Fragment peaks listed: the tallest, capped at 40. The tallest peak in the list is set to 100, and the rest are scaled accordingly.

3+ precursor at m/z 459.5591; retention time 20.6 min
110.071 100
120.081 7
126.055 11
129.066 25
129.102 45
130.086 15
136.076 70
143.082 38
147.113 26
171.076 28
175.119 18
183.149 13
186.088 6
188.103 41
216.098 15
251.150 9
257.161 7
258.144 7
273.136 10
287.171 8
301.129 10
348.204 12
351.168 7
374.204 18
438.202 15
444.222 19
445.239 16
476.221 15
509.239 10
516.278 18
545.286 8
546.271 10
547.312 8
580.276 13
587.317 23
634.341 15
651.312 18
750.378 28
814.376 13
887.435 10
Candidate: NTPLHYAAASGM[+15.9949]K
Reliability: very high
PTMs: oxidation on M12; Theoretical neutral mass: 1375.6554 Da; Mass error: +0.0 ppm; Matched intensity: 82%; Bonds covered: 9 of 12; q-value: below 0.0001; Species: Homo sapiens; Residues whose order the peaks leave open: N1-T2, P3-L4, G11-M12
Matched peaks: 110.071 (H immonium); 129.102 (y1-18); 130.086 (y1-17); 136.076 (Y immonium); 143.082 (int. AA); 147.113 (y1); 188.103 (a2); 216.098 (b2); 251.150 (int. LH); 273.136 (int. HY-28); 287.171 (y3-64); 301.129 (int. HY); 348.204 (int. PLH); 351.168 (y3); 374.204 (y4-64); 438.202 (y4); 444.222 (y9-64^2); 445.239 (y5-64); 476.221 (y9^2); 509.239 (y5); 516.278 (y6-64); 545.286 (b5-18); 546.271 (b5-17); 580.276 (y6); 587.317 (y7-64); 651.312 (y7); 750.378 (y8-64); 814.376 (y8); 887.435 (y9-64)

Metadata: Organism(s): Homo sapiens. Conditions of this sample: strain: U2OS; material: cells; genotype: TMEM55B wild type-GFP expression (adenovirus); treatment: sodium arsenite; dose: 300 µM; time: 2 h; extract: GFP pull-down, gel band, chymotrypsin digest. Peptides were fragmented with HCD and the spectra were recorded on Orbitrap Fusion Lumos.